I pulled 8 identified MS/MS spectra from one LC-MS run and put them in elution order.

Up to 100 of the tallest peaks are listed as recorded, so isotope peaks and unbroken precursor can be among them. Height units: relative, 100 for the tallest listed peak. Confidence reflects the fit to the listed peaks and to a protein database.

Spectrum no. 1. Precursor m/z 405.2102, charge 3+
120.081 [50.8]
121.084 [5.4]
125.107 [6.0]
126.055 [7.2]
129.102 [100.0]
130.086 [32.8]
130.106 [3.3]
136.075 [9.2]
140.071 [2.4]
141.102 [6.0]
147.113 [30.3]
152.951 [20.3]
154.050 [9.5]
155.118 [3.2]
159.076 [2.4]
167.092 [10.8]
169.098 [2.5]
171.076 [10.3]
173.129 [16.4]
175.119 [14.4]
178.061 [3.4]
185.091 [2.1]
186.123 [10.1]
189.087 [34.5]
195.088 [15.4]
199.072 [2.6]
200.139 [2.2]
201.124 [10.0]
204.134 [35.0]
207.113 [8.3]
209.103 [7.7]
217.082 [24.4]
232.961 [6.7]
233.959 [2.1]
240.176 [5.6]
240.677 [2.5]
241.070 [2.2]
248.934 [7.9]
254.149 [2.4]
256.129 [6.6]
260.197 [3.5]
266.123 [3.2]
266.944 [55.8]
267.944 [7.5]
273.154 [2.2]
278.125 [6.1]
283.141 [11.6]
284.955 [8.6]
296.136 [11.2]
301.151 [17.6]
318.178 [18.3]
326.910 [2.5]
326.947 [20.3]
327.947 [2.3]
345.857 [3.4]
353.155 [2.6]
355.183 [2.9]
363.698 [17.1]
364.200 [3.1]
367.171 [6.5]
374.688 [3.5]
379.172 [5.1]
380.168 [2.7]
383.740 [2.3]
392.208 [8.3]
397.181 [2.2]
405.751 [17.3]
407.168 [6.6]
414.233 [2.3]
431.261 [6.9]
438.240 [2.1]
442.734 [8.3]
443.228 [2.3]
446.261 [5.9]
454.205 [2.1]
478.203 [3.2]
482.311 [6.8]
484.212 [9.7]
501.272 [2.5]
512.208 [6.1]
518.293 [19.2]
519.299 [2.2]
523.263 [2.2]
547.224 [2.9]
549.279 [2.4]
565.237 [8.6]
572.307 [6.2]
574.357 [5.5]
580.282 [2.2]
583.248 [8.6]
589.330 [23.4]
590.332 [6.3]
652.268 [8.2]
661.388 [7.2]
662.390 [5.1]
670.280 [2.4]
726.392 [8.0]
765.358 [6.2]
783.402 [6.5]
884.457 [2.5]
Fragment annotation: 147.11 is y1 +K; 204.13 is y2 +G; 318.18 is y3 +N; 431.26 is y4 +I; 518.29 is y5 +S; 589.33 is y6 +A; 726.39 is y7 +H; 363.70 is y7(2+); 392.21 is y8(2+) +G; 884.46 is y9 +T; 442.73 is y9(2+); 201.12 is b2 +LS; 129.10 is y1-H2O; 130.09 is y1-NH3; 186.12 is y2-H2O; 301.15 is y3-NH3; 414.23 is y4-NH3; 501.27 is y5-NH3; 572.31 is y6-NH3; 355.18 is y7-NH3(2+); 765.36 is b8-H2O; 173.13 is a2; 266.12 is GHA internal; 278.13 is TGH-H2O internal; 296.14 is TGH internal; 353.16 is GHAS internal; 367.17 is TGHA internal; 130.11 is y1-H2O isotope; 364.20 is y7(2+) isotope; 519.30 is y5 isotope; 590.33 is y6 isotope
Likeliest peptide: LSETGHASINGK (confidence 99%)

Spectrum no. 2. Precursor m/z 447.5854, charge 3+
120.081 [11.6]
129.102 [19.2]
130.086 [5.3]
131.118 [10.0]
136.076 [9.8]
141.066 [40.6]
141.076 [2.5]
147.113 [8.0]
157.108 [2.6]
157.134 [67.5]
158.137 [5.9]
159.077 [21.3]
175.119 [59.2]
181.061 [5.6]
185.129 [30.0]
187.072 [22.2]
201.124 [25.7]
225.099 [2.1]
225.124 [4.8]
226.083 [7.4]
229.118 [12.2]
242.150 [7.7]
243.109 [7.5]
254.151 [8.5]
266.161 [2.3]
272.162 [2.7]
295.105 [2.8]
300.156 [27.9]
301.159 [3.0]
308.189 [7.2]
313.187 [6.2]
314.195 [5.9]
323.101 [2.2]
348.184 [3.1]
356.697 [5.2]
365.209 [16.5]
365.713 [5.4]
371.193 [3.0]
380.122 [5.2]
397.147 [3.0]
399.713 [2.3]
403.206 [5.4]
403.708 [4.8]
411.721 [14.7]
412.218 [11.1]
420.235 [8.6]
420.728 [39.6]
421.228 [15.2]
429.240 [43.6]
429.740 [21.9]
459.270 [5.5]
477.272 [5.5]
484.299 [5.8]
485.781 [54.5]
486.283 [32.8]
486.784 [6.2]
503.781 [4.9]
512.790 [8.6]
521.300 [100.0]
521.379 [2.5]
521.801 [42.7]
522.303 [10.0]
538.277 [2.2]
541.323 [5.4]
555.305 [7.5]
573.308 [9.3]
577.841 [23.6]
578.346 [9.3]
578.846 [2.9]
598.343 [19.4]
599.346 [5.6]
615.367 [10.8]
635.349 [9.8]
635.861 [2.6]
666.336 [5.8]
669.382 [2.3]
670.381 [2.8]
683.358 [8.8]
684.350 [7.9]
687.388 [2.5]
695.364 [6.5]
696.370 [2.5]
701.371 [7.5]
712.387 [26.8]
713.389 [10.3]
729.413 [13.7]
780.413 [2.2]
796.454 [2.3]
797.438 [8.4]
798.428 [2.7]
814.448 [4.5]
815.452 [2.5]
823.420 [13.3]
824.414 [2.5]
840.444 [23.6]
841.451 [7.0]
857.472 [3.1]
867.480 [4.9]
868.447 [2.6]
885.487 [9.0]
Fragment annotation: 175.12 is y1 +R; 615.37 is y6; 308.19 is y6(2+); 729.41 is y7 +N; 365.21 is y7(2+); 857.47 is y8 +Q; 429.24 is y8(2+); 485.78 is y9(2+) +I; 521.30 is y10(2+) +A; 577.84 is y11(2+) +I; 187.07 is b2 +AD; 300.16 is b3 +I; 371.19 is b4 +A; 157.11 is y1-H2O; 314.20 is y2-NH3; 484.30 is y4-NH3; 541.32 is y5-NH3; 598.34 is y6-NH3; 712.39 is y7-NH3; 356.70 is y7-NH3(2+); 840.44 is y8-NH3; 420.73 is y8-NH3(2+); 477.27 is y9-NH3(2+); 512.79 is y10-NH3(2+); 159.08 is a2; 272.16 is a3; 157.13 is IA-CO internal; 185.13 is IA internal; 201.12 is DI-CO internal; 229.12 is DI internal; 242.15 is IQ internal; 243.11 is QN internal; 313.19 is AIQ internal; 158.14 is IA-CO internal isotope; 301.16 is b3 isotope; 365.71 is y7(2+) isotope; 421.23 is y8-NH3(2+) isotope; 429.74 is y8(2+) isotope; 486.28 is y9(2+) isotope; 486.78 is y9(2+) 2nd isotope; 521.80 is y10(2+) isotope; 522.30 is y10(2+) 2nd isotope; 578.35 is y11(2+) isotope; 578.85 is y11(2+) 2nd isotope; 599.35 is y6-NH3 isotope; 713.39 is y7-NH3 isotope; 841.45 is y8-NH3 isotope
Likeliest peptide: ADIAIQNGGGLRR (confidence 99%)

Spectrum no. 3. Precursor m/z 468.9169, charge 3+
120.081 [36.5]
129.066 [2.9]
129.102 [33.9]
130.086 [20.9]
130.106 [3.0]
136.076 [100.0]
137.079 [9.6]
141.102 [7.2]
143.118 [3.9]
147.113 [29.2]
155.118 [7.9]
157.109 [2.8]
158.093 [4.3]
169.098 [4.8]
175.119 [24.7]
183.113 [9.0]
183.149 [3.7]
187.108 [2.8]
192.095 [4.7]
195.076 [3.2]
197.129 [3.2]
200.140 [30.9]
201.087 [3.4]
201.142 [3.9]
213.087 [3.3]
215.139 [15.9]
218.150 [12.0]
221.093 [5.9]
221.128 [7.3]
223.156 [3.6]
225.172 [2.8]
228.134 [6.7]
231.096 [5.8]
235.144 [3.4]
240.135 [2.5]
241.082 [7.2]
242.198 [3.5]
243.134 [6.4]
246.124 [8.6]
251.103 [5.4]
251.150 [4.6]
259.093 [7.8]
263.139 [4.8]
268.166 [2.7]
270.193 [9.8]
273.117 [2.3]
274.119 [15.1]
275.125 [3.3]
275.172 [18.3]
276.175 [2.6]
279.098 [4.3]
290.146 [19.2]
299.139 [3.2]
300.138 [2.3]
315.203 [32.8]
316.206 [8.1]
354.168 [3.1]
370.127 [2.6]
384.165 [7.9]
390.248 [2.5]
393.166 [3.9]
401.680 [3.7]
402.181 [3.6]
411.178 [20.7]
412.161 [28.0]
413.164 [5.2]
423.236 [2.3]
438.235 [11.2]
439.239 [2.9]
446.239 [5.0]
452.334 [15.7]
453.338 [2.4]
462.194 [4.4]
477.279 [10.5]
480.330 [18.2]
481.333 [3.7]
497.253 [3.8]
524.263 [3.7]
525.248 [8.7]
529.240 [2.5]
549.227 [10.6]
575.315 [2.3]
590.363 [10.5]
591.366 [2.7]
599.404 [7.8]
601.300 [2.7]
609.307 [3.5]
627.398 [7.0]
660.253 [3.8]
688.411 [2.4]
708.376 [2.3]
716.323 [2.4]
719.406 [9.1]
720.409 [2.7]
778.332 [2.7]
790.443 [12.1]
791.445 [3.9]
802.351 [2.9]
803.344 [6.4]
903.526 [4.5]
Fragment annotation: 175.12 is y1 +R; 290.15 is y2 +D; 462.19 is y4 +GD; 549.23 is y5 +S; 778.33 is y7 +TQ; 270.19 is b2 +RI; 480.33 is b4 +PI; 627.40 is b5 +F; 157.11 is y1-H2O; 158.09 is y1-NH3; 273.12 is y2-NH3; 660.25 is y6-NH3; 242.20 is a2; 452.33 is a4; 599.40 is a5; 120.08 is F immonium; 453.34 is a4 isotope; 481.33 is b4 isotope
Likeliest peptide: RIPIFTQSGDDR (confidence 90%)

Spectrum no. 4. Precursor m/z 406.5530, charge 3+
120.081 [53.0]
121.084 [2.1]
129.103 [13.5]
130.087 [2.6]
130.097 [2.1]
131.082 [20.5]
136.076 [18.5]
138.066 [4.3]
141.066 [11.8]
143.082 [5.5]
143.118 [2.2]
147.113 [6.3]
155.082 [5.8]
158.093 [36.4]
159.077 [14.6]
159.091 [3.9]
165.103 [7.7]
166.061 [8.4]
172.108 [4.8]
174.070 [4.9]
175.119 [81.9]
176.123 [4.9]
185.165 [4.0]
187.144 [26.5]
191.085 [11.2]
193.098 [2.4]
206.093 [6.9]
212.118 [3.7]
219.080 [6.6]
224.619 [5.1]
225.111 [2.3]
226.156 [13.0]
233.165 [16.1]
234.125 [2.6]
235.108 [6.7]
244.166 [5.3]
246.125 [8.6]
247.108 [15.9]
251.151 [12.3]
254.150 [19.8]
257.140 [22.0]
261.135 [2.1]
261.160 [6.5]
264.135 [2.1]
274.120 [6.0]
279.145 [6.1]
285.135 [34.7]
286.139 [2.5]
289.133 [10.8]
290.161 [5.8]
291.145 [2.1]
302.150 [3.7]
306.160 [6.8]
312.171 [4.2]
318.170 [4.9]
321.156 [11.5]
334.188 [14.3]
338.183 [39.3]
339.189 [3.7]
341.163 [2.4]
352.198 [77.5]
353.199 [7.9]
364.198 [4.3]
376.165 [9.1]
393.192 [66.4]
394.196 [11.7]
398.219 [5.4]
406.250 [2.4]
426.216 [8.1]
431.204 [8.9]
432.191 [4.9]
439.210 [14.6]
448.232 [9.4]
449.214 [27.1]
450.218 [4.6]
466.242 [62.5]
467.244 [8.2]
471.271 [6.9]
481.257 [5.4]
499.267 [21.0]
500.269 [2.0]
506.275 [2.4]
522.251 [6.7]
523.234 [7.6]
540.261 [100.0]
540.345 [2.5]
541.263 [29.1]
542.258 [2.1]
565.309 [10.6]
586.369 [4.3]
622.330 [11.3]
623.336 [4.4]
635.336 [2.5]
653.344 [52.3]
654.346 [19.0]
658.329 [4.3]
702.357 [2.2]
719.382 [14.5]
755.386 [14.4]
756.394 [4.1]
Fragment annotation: 175.12 is y1 +R; 338.18 is y2 +Y; 466.24 is y3 +Q; 565.31 is y4 +V; 622.33 is y5 +G; 719.38 is y6 +P; 352.20 is b3 +TIH; 499.27 is b4 +F; 653.34 is b6 +PG; 158.09 is y1-NH3; 321.16 is y2-NH3; 448.23 is y3-H2O; 449.21 is y3-NH3; 225.11 is y3-NH3(2+); 702.36 is y6-NH3; 334.19 is b3-H2O; 481.26 is b4-H2O; 635.34 is b6-H2O; 318.17 is b6-H2O(2+); 187.14 is a2; 471.27 is a4; 155.08 is PG internal; 251.15 is IH internal; 254.15 is PGV internal; 257.14 is HF-CO internal; 285.14 is HF internal; 302.15 is FPG internal; 398.22 is IHF internal; 439.21 is HFPG internal; 120.08 is F immonium; 136.08 is Y immonium; 121.08 is F immonium isotope; 176.12 is y1 isotope; 286.14 is HF internal isotope; 339.19 is y2 isotope; 353.20 is b3 isotope; 450.22 is y3-NH3 isotope; 467.24 is y3 isotope; 500.27 is b4 isotope; 623.34 is y5 isotope; 654.35 is b6 isotope
Likeliest peptide: TIHFPGVQYR (confidence 99%)

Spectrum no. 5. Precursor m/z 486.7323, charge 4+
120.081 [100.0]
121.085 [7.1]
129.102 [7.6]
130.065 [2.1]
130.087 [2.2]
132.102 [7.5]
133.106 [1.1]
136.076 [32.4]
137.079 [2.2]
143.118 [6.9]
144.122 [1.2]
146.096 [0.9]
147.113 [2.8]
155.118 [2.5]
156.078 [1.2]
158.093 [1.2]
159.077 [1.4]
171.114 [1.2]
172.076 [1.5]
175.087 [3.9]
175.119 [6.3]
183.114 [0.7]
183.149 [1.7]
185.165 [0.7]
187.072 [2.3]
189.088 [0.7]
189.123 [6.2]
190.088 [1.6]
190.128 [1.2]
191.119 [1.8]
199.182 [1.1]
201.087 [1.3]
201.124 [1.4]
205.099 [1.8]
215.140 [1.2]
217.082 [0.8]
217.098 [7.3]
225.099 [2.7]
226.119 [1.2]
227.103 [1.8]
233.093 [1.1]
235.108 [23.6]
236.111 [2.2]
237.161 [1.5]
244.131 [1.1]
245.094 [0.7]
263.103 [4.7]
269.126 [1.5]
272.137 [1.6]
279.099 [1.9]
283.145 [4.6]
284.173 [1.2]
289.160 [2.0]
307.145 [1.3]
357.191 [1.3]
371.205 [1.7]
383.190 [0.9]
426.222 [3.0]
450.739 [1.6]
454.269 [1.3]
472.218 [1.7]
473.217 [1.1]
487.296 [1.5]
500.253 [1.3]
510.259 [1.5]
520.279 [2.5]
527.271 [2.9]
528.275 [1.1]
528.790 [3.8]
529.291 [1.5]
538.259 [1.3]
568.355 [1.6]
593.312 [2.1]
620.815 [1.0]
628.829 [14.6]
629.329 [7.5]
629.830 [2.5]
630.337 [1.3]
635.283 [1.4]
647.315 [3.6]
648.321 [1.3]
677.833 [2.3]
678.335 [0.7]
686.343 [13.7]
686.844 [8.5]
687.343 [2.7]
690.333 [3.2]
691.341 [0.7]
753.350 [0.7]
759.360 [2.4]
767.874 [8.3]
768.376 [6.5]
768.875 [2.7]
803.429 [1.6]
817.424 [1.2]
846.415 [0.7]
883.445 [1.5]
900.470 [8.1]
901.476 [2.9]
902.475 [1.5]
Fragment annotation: 175.12 is y1 +R; 289.16 is y2 +N; 426.22 is y3 +H; 527.27 is y4 +T; 690.33 is y5 +Y; 900.47 is y7 +PI; 450.74 is y7(2+); 528.79 is y8(2+) +R; 593.31 is y9(2+) +E; 628.83 is y10(2+) +A; 686.34 is y11(2+) +D; 767.87 is y12(2+) +Y; 263.10 is b2 +FD; 158.09 is y1-NH3; 272.14 is y2-NH3; 205.10 is y3-NH3(2+); 883.45 is y7-NH3; 520.28 is y8-NH3(2+); 677.83 is y11-NH3(2+); 759.36 is y12-NH3(2+); 245.09 is b2-H2O; 235.11 is a2; 159.08 is DA-CO internal; 187.07 is DA internal; 201.09 is AE internal; 279.10 is YD internal; 357.19 is AER internal; 472.22 is DAER internal; 120.08 is F immonium; 136.08 is Y immonium; 121.09 is F immonium isotope; 137.08 is Y immonium isotope; 236.11 is a2 isotope; 473.22 is DAER internal isotope; 528.28 is y4 isotope; 529.29 is y8(2+) isotope; 629.33 is y10(2+) isotope; 629.83 is y10(2+) 2nd isotope; 630.34 is y10(2+) 3rd isotope; 678.34 is y11-NH3(2+) isotope; 686.84 is y11(2+) isotope; 687.34 is y11(2+) 2nd isotope; 691.34 is y5 isotope; 768.38 is y12(2+) isotope; 768.88 is y12(2+) 2nd isotope; 901.48 is y7 isotope; 902.48 is y7 2nd isotope
Likeliest peptide: FDFYDAERPIYTHNR (confidence 99%)

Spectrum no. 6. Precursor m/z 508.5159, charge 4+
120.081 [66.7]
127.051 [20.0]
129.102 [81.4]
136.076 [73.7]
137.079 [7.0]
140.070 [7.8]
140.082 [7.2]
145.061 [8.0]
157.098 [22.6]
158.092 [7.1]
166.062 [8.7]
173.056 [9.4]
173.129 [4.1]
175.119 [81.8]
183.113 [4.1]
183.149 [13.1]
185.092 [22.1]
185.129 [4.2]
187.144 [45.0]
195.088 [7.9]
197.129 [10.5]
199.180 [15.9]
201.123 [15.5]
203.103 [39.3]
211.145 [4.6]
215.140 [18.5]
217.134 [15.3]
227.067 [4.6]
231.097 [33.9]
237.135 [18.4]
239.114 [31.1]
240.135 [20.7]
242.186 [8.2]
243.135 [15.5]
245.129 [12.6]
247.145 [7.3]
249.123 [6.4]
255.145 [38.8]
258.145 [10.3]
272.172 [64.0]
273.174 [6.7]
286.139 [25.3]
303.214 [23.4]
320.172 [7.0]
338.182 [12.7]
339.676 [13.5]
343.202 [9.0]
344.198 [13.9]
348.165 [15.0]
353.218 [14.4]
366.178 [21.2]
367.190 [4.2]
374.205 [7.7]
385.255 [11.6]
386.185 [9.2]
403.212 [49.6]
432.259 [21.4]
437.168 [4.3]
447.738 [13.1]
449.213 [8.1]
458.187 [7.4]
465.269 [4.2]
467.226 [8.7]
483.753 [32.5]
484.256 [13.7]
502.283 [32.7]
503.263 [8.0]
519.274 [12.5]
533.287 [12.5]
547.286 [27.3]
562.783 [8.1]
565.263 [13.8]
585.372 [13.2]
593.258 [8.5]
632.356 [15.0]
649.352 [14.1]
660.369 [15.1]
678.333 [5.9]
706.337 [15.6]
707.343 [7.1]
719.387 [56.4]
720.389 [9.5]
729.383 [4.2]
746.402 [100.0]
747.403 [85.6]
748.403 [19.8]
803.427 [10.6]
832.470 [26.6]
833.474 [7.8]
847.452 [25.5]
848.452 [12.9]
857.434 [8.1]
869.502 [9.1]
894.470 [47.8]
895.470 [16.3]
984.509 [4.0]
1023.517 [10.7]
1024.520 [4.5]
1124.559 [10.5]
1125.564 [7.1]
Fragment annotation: 175.12 is y1 +R; 272.17 is y2 +P; 403.21 is y3 +M; 502.28 is y4 +V; 649.35 is y5 +F; 746.40 is y6 +P; 847.45 is y7 +T; 984.51 is y8 +H; 242.19 is b2 +IK; 706.34 is b6; 158.09 is y1-NH3; 255.15 is y2-NH3; 386.19 is y3-NH3; 483.75 is y8-H2O(2+); 533.29 is y9-H2O(2+); 353.22 is b3-H2O; 320.17 is VHT-H2O internal; 338.18 is VHT internal; 344.20 is PFV internal; 348.17 is EVH-H2O internal; 366.18 is EVH internal; 467.23 is EVHT internal; 120.08 is F immonium; 136.08 is Y immonium; 137.08 is Y immonium isotope; 273.17 is y2 isotope; 484.26 is y8-H2O(2+) isotope; 707.34 is b6 isotope; 848.45 is y7 isotope
Likeliest peptide: IKEDGYLEVHTPFVMPR (confidence 99%)
Another precursor seems to contribute: GDLITEFSLDEKR [z=3] - 173.06 is b2; 286.14 is b3; 303.21 is y2; 432.26 is y3; 547.29 is y4; 660.37 is y5; 747.40 is y6; 894.47 is y7; 1023.52 is y8; 1124.56 is y9

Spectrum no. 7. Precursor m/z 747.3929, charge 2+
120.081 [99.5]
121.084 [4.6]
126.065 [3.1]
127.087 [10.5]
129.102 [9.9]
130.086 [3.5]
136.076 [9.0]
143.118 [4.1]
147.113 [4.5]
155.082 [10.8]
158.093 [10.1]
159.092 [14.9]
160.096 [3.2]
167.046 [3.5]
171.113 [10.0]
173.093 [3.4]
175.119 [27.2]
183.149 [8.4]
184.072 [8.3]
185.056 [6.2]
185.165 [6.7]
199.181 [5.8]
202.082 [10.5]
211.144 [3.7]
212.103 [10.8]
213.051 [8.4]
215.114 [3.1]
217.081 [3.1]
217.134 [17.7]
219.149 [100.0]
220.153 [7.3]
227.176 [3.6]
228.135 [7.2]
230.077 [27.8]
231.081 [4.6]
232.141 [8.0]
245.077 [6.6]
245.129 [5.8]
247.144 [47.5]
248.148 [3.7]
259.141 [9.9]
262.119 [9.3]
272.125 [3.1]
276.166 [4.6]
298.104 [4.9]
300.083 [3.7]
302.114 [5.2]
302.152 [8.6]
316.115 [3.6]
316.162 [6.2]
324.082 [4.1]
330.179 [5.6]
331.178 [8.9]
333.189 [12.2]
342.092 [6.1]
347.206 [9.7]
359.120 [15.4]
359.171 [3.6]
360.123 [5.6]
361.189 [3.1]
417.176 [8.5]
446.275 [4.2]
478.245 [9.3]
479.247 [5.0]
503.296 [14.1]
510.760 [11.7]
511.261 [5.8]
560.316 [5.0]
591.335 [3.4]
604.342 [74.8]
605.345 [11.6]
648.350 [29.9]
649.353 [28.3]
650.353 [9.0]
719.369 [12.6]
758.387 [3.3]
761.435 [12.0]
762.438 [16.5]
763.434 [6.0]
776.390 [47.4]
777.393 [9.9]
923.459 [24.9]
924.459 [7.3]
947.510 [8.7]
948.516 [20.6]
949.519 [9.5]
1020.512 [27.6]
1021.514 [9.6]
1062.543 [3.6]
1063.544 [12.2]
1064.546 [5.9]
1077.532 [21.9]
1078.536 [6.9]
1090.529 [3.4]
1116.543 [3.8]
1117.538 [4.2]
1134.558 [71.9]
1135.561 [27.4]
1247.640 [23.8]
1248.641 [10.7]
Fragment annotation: 175.12 is y1 +R; 232.14 is y2 +G; 333.19 is y3 +T; 446.28 is y4 +L; 503.30 is y5 +G; 604.34 is y6 +T; 719.37 is y7 +D; 776.39 is y8 +G; 923.46 is y9 +F; 1020.51 is y10 +P; 510.76 is y10(2+); 1077.53 is y11 +G; 1134.56 is y12 +G; 1247.64 is y13 +I; 247.14 is b2 +FV; 158.09 is y1-NH3; 215.11 is y2-NH3; 316.16 is y3-NH3; 758.39 is y8-H2O; 1116.54 is y12-H2O; 1117.54 is y12-NH3; 219.15 is a2; 127.09 is GP-CO internal; 143.12 is IG-CO internal; 155.08 is GP internal; 171.11 is IG internal; 212.10 is GGP internal; 217.08 is DT internal; 217.13 is PF-CO internal; 228.14 is IGG internal; 245.13 is PF internal; 302.15 is GPF internal; 359.17 is GGPF internal; 417.18 is PFGD internal; 120.08 is F immonium; 121.08 is F immonium isotope; 220.15 is a2 isotope; 248.15 is b2 isotope; 511.26 is y10(2+) isotope; 605.35 is y6 isotope; 777.39 is y8 isotope; 924.46 is y9 isotope; 1021.51 is y10 isotope; 1078.54 is y11 isotope; 1135.56 is y12 isotope; 1248.64 is y13 isotope
Likeliest peptide: FVIGGPFGDTGLTGR (confidence 99%)

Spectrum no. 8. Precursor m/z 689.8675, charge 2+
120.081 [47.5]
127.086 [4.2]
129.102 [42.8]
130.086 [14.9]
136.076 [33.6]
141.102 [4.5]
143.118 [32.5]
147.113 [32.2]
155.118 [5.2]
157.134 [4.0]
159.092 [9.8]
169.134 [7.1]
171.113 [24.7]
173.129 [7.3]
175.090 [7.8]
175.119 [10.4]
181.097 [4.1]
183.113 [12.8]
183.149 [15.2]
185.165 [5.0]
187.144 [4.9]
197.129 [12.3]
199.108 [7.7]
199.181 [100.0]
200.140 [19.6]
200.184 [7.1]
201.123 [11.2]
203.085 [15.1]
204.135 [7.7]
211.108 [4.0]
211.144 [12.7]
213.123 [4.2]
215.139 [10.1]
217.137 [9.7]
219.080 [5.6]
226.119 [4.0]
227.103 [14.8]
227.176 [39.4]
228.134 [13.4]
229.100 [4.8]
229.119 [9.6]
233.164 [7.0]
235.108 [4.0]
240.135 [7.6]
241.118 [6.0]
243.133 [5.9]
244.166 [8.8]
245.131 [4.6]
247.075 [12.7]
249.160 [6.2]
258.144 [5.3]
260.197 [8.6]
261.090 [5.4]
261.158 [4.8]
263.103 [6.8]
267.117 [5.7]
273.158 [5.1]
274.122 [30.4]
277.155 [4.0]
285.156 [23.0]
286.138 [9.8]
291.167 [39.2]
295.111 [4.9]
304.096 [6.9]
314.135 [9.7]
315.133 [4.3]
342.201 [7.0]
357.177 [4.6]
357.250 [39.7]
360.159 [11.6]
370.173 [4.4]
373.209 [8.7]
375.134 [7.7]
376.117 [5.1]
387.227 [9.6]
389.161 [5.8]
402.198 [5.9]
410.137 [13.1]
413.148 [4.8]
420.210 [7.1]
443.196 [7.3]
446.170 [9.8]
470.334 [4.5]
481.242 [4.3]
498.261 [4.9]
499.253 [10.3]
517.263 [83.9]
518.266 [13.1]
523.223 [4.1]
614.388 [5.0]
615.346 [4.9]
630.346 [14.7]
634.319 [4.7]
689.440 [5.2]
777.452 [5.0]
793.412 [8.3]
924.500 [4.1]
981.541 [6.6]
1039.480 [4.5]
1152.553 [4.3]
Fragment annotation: 147.11 is y1 +K; 204.14 is y2 +G; 291.17 is y3 +S; 420.21 is y4 +E; 517.26 is y5 +P; 630.35 is y6 +L; 793.41 is y7 +Y; 1039.48 is y9 +DM; 1152.55 is y10 +L; 227.18 is b2 +LL; 129.10 is y1-H2O; 130.09 is y1-NH3; 273.16 is y3-H2O; 402.20 is y4-H2O; 499.25 is y5-H2O; 199.18 is a2; 314.14 is PES internal; 342.20 is LLD internal; 360.16 is LDM internal; 410.14 is DMY internal; 523.22 is LDMY internal; 136.08 is Y immonium; 200.18 is a2 isotope; 518.27 is y5 isotope
Likeliest peptide: LLLDMYLPESGK (confidence 99%)

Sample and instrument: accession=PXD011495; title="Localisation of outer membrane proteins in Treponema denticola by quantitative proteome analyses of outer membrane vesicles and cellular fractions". The specimen is from Treponema denticola ATCC 35405. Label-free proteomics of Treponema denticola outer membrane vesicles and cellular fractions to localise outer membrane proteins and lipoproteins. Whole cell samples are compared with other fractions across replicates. Conditions of this sample: strain: ATCC 35405. Proteins were proteolysed with trypsin. The instrument in this experiment was Q Exactive; ions were fragmented by HCD.